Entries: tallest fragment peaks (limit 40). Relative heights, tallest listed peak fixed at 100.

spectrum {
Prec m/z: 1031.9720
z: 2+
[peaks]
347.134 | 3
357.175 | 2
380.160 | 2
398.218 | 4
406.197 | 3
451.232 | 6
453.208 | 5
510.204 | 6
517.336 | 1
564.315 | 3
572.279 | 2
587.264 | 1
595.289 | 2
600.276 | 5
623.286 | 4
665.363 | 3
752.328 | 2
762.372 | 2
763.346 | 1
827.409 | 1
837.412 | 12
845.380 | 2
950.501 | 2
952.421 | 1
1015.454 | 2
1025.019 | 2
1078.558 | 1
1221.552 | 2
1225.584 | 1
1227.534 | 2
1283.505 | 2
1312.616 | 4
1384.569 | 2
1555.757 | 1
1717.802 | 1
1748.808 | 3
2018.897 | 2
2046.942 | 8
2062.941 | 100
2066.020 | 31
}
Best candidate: (+42.01)-TTAHFYC(+57.02)QYC(+57.02)TASLLGK
Posterior probability: 90%
Next best: none found
Elemental formula: C91H135N23O28S2
Calculated mass: 2061.9288 Da
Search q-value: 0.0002
Source protein: Four and a half LIM domains protein 5 (FHL5, Q5TD97)
Order not shown by the fragments: T1-H4, C7-A12, S13-K17
Marked peaks:
  2062.941 precursor+
  600.276 b5+
  453.208 b4+
  572.279 a5+
  763.346 b6+
  517.336 y5+

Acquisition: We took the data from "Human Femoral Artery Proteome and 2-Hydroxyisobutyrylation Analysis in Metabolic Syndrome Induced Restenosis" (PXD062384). Material from Homo sapiens was analysed. Enzyme used for proteolysis: trypsin. The peptides were measured on timsTOF Pro. Where isotope peaks gave a fragment's charge, it was converted to its singly charged m/z.